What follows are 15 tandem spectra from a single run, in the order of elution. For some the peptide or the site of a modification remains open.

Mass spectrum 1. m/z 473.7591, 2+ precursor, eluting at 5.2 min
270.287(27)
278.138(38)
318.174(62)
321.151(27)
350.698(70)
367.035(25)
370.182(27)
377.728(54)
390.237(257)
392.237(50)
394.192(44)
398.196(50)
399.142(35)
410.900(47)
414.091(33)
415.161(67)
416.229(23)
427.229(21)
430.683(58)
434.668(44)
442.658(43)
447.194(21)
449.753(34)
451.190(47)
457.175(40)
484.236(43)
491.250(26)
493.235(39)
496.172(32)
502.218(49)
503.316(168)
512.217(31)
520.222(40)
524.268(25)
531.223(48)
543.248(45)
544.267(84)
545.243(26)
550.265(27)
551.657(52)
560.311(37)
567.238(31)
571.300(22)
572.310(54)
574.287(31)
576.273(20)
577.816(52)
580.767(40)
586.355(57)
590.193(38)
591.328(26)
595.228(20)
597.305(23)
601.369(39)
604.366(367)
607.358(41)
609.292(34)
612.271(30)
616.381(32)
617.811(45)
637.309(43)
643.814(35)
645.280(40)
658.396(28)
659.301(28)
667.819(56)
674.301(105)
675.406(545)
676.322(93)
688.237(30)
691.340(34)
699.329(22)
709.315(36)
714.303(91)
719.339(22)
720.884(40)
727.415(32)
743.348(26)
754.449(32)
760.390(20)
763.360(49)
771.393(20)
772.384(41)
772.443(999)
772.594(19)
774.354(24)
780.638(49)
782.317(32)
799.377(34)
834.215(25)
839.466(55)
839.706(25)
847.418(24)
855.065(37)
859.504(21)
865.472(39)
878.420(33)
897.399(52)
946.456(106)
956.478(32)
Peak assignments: no assignments
Match: unknown

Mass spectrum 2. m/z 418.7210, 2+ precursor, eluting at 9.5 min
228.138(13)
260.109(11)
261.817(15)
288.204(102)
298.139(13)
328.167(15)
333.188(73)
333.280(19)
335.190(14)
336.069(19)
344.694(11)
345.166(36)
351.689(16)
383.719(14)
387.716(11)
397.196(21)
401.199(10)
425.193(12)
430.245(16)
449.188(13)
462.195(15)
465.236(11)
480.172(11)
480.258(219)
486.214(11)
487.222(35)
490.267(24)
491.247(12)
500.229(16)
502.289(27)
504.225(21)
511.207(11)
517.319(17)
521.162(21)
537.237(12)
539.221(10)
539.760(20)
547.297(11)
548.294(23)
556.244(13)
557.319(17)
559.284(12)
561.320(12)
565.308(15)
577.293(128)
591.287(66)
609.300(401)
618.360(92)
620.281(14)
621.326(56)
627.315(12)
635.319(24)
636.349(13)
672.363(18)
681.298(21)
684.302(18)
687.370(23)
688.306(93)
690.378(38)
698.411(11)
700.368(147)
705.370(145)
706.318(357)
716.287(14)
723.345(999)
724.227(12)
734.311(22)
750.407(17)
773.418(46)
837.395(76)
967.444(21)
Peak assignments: 228.138 = b2 | 333.188 = y3 | 480.258 = y4 | 487.222 = b4-NH3 | 591.287 = y5-H2O | 609.300 = y5 | 706.318 = y6-NH3 | 723.345 = y6
Match: INEFASR
Match confidence: 0.55
Other candidates: another sequence or form - 0.45

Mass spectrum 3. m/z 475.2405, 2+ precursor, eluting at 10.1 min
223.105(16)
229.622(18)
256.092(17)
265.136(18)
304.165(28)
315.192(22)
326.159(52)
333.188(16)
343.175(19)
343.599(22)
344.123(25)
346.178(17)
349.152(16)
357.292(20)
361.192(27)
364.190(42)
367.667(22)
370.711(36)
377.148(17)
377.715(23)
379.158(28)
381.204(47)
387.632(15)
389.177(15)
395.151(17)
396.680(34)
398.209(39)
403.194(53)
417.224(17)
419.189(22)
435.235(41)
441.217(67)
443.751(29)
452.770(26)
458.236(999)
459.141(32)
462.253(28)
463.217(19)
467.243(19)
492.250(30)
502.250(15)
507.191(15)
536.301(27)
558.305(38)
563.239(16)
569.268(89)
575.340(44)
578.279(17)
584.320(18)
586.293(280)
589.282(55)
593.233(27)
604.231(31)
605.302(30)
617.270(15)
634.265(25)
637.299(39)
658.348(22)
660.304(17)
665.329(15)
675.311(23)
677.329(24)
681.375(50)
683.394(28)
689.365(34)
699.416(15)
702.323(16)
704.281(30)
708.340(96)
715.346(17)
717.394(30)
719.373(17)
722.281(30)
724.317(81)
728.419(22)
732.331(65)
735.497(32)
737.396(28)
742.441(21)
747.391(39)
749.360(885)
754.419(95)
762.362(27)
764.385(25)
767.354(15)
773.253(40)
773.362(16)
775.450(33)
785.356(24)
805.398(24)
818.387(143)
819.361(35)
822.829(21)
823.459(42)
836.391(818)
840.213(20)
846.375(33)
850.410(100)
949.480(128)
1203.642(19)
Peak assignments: 229.622 = y4^2+ | 304.165 = y2 | 343.175 = y3-H2O | 346.178 = b3-H2O | 364.190 = b3 | 441.217 = y4-NH3 | 458.236 = y4 | 492.250 = b4 | 569.268 = y5-NH3 | 586.293 = y5 | 732.331 = y6-NH3 | 749.360 = y6 | 818.387 = y7-H2O | 819.361 = y7-NH3 | 836.391 = y7 | 949.480 = p
Match: LSYQPGER
Match confidence: 0.90

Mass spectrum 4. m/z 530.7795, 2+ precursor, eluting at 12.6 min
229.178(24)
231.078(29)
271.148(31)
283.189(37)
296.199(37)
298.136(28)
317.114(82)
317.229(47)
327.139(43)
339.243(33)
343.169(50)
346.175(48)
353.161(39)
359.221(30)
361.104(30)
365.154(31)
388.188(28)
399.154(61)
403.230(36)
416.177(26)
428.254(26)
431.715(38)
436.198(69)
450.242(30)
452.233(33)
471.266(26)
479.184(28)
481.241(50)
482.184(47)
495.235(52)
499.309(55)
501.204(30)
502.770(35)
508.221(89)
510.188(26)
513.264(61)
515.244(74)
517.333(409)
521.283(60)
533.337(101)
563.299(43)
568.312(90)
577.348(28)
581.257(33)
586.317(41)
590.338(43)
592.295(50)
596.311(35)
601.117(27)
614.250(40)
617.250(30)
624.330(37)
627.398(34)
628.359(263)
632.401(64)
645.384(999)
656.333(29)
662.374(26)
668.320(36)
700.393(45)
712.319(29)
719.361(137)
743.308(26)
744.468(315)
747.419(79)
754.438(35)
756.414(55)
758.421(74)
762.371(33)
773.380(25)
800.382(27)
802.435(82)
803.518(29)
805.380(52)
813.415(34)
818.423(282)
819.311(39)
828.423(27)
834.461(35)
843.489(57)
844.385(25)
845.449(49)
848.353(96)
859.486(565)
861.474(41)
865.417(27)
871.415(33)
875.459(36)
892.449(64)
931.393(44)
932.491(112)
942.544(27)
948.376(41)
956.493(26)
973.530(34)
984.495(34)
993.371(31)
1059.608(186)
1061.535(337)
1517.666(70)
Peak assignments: 399.154 = b4-NH3 | 416.177 = b4 | 517.333 = y5 | 859.486 = y8 | 973.530 = y9
Match: SNDVQSIAVK
Match confidence: 0.85
Other candidates: another sequence or form - 0.15

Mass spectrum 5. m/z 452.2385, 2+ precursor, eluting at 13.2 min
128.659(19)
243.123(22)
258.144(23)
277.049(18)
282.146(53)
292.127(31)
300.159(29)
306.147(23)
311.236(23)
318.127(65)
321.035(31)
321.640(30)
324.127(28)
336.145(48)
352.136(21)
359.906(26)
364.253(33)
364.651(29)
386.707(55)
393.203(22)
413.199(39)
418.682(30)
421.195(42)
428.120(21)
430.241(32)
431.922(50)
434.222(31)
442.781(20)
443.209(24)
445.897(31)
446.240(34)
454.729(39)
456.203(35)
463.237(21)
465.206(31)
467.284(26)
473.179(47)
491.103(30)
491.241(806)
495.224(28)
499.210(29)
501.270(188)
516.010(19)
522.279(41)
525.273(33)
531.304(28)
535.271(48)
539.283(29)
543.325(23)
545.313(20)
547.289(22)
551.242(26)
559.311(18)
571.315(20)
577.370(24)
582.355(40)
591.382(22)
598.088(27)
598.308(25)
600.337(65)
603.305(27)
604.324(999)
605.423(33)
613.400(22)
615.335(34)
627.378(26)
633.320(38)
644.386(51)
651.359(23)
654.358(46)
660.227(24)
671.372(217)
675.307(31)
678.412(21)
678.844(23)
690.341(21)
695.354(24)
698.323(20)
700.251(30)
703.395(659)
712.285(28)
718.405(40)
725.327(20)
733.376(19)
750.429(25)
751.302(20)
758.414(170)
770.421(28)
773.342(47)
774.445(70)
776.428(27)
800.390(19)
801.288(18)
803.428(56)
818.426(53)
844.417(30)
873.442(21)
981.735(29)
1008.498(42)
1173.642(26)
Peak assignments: 282.146 = b3-H2O | 300.159 = b3 | 318.127 = y2-NH3 | 434.222 = y3 | 491.241 = y4 | 604.324 = y5 | 703.395 = y6
Match: EAVIGVC(+57.02)R
Match confidence: 0.60
Other candidates: another sequence or form - 0.40

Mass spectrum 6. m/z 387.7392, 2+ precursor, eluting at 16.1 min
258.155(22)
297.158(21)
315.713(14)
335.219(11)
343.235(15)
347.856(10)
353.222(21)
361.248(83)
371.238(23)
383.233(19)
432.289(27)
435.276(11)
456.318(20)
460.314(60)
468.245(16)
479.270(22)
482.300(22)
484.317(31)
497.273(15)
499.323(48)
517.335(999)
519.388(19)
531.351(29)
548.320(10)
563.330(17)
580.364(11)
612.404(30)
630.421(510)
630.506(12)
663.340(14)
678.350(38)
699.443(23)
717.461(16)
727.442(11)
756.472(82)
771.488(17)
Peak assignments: 297.158 = b4-H2O | 315.713 = y6^2+ | 343.235 = y3-H2O | 361.248 = y3 | 460.314 = y4 | 497.273 = b6-H2O | 499.323 = y5-H2O | 517.335 = y5 | 612.404 = y6-H2O | 630.421 = y6 | 699.443 = y7-H2O | 717.461 = y7
Match: GSLGVTLK
Match confidence: 0.95

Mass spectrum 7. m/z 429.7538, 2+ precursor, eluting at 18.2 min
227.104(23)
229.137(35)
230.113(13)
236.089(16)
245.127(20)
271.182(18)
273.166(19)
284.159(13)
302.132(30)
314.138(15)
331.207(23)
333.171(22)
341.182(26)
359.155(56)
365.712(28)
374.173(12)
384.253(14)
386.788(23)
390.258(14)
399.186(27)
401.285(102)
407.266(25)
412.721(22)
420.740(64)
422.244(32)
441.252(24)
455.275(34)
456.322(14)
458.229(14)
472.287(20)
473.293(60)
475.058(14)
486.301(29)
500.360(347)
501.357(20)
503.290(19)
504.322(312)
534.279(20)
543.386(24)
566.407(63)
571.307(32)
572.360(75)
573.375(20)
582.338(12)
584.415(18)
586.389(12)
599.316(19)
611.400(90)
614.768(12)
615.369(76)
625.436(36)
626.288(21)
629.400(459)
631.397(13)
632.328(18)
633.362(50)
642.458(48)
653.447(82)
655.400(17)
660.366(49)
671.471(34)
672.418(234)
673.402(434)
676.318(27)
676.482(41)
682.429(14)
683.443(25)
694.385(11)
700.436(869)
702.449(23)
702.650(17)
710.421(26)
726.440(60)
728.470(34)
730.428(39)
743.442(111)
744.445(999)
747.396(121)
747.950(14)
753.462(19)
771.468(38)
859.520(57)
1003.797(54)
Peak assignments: 230.113 = b3 | 359.155 = b4 | 384.253 = y3-NH3 | 401.285 = y3 | 458.229 = b5 | 500.360 = y4 | 571.307 = b6 | 629.400 = y5 | 682.429 = y6-H2O | 700.436 = y6 | 753.462 = y7-H2O | 771.468 = y7
Match: SAAEVLLR
Match confidence: 0.90

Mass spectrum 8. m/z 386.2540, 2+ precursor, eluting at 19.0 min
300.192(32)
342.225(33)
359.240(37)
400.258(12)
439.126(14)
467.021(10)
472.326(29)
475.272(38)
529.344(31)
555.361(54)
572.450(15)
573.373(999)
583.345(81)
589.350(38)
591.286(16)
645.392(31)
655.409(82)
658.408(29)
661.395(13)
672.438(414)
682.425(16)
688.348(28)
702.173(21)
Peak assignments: 300.192 = b3 | 359.240 = y3 | 472.326 = y4 | 555.361 = y5-H2O | 573.373 = y5 | 655.409 = y6-NH3 | 672.438 = y6
Match: VVTLLAR
Match confidence: 0.75
Other candidates: another sequence or form - 0.25

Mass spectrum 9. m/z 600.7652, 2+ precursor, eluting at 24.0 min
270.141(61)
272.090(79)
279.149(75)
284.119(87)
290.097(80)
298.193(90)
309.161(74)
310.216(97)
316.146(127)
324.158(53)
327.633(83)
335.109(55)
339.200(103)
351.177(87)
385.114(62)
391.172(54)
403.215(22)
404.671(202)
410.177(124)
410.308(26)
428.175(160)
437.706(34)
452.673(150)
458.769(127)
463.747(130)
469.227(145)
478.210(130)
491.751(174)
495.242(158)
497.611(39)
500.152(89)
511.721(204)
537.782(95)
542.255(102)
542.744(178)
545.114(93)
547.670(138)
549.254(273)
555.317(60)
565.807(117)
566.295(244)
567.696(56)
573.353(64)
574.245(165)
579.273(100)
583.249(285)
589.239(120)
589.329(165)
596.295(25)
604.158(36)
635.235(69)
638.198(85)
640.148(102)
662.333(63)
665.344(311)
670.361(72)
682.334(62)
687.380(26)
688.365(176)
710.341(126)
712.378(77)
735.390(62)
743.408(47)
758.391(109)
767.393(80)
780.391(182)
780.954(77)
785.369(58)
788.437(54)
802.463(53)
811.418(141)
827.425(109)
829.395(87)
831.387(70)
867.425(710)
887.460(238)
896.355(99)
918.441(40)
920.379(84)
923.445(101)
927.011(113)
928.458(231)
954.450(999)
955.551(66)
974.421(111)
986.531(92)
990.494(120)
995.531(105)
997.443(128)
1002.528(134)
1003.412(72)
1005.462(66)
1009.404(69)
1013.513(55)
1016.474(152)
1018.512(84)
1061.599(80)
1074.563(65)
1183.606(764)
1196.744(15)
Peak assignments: 566.295 = y4 | 635.235 = b6 | 780.391 = y6 | 867.425 = y7 | 954.450 = y8
Match: DMSSDVDLYR
Match confidence: 0.65
Other candidates: another sequence or form - 0.35

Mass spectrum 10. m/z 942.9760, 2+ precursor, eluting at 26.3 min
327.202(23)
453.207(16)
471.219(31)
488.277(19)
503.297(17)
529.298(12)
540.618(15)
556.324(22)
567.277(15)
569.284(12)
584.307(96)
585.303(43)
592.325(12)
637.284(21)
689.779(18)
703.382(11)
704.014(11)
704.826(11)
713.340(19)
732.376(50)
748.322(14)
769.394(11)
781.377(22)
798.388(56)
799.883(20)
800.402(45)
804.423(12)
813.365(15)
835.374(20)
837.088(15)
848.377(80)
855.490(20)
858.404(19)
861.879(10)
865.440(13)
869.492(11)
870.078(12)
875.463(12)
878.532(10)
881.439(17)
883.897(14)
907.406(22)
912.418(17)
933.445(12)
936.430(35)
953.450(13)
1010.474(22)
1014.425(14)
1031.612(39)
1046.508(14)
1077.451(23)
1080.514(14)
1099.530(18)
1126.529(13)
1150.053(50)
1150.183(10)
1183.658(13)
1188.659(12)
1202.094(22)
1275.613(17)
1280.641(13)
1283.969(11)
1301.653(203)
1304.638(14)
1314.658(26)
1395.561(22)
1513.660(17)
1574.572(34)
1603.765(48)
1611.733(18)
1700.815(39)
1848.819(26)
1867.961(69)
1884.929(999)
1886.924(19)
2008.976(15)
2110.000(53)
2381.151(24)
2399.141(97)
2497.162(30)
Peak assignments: 453.207 = b5-H2O | 471.219 = b5 | 503.297 = y4 | 567.277 = y10^2+ | 584.307 = b6 | 804.423 = y7 | 875.463 = y8 | 881.439 = b9 | 1010.474 = b10 | 1301.653 = y12 | 1700.815 = y16 | 1884.929 = p
Match: LAGNDIPAEEADSVQLSR
Match confidence: 0.90

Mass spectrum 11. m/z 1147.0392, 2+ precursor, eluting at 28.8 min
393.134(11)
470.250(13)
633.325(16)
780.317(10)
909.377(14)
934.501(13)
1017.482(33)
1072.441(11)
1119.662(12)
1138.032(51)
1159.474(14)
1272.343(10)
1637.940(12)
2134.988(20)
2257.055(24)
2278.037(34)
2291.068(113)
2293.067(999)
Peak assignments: no assignments
Match: not identified

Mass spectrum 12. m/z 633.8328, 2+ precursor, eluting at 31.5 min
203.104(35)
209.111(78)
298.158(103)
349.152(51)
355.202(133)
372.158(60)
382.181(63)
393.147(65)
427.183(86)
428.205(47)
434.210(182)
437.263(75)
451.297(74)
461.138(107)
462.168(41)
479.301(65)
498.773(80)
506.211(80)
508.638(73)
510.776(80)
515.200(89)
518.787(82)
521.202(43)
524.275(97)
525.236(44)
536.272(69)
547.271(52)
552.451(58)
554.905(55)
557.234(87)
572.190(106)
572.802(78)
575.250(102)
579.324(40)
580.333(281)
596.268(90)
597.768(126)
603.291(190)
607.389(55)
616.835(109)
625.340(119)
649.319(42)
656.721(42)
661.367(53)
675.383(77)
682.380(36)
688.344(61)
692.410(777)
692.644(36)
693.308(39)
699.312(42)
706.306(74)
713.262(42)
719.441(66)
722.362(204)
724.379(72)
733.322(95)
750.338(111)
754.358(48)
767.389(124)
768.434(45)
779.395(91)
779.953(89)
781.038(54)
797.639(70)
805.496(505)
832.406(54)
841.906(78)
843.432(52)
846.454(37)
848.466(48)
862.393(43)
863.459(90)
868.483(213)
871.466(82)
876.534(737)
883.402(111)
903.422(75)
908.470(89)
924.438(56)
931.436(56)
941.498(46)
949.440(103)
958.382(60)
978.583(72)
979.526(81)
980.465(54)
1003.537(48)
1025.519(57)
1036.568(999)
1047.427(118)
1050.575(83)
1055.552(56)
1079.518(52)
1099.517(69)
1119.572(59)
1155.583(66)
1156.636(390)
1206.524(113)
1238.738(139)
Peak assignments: 203.104 = a2 | 462.168 = b4 | 518.787 = y8^2+ | 557.234 = b5-H2O | 575.250 = b5 | 579.324 = y4 | 675.383 = y5-NH3 | 688.344 = b6 | 692.410 = y5 | 805.496 = y6 | 876.534 = y7 | 1036.568 = y8
Match: TEC(+57.02)ALLQYIR
Match confidence: 0.80
Other candidates: another sequence or form - 0.20

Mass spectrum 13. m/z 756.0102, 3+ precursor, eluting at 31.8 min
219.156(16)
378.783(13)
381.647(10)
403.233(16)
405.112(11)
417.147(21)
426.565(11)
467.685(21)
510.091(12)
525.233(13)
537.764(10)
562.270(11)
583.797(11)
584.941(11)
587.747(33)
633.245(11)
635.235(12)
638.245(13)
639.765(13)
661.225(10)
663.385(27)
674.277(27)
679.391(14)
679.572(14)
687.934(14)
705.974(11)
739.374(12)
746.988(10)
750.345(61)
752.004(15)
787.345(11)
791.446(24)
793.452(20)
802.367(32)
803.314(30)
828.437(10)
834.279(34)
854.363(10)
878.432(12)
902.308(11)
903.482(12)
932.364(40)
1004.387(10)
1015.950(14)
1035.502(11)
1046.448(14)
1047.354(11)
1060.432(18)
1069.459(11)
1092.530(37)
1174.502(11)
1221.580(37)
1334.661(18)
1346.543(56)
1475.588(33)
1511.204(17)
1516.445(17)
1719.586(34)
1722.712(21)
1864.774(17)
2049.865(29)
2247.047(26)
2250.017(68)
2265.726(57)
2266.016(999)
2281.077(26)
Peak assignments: no assignments
Match: no reliable match

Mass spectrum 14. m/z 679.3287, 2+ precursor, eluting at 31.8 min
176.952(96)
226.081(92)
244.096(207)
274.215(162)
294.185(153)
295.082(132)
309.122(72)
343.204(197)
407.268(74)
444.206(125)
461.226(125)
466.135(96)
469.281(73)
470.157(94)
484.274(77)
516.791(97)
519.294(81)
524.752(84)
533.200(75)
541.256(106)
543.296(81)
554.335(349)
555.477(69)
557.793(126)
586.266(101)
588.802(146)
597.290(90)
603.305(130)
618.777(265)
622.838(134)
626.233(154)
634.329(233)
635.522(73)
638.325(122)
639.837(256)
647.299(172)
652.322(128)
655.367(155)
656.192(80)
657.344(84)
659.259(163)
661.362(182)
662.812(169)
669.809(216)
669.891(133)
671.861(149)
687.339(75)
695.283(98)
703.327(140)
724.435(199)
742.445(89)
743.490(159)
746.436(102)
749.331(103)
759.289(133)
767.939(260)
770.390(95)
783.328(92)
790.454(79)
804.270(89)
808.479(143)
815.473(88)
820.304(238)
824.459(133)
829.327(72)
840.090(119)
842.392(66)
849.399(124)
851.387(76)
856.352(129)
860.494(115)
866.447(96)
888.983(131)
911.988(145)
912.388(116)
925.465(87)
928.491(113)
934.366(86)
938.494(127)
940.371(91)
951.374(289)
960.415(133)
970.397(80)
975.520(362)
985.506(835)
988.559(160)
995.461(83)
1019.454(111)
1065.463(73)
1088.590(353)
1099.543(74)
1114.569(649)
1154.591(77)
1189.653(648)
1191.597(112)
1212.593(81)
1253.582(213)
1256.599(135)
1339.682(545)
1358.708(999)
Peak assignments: 226.081 = b2-H2O | 244.096 = b2 | 294.185 = y2 | 407.268 = y3 | 470.157 = b5-NH3 | 554.335 = y4 | 557.793 = y10^2+ | 724.435 = y6 | 928.491 = y8 | 934.366 = b9-NH3 | 951.374 = b9 | 985.506 = y9 | 1114.569 = y10
Match: NEEGGM(+15.99)GIFIFK
Match confidence: 0.80
Other candidates: another sequence or form - 0.20

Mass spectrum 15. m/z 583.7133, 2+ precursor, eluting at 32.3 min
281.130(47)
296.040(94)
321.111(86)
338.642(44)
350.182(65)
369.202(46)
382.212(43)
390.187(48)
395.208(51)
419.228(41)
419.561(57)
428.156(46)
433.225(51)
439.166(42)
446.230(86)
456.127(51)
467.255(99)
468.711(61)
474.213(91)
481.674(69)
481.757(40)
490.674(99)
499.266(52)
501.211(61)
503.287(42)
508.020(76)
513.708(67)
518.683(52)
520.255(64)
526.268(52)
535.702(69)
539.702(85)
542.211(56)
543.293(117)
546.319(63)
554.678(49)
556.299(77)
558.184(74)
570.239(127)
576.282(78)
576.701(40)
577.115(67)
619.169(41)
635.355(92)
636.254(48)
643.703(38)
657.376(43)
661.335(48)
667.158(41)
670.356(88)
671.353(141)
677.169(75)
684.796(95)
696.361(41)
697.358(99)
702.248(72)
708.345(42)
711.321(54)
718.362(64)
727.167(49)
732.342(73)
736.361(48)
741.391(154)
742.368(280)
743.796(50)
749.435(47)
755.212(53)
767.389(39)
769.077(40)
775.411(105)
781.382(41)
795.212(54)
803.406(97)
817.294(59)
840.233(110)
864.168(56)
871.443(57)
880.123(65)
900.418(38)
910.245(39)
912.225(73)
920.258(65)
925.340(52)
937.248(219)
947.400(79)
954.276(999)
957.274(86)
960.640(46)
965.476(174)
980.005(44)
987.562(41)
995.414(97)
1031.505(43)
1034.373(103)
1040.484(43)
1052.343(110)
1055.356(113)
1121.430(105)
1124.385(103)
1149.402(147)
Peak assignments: no assignments
Match: no reliable match

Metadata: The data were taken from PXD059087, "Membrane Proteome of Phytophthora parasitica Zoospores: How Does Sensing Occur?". organism=Phytophthora nicotianae. Experimental condition: material: zoospore cell body membrane fraction; time: zoospore stage; medium: V8 liquid medium, then 2% water agar for 7 days, zoospores released in water; extract: membrane-enriched (Mem-PER), SDS-PAGE gel band in-gel tryptic digest. Enzyme: trypsin. Instrument | timsTOF Pro.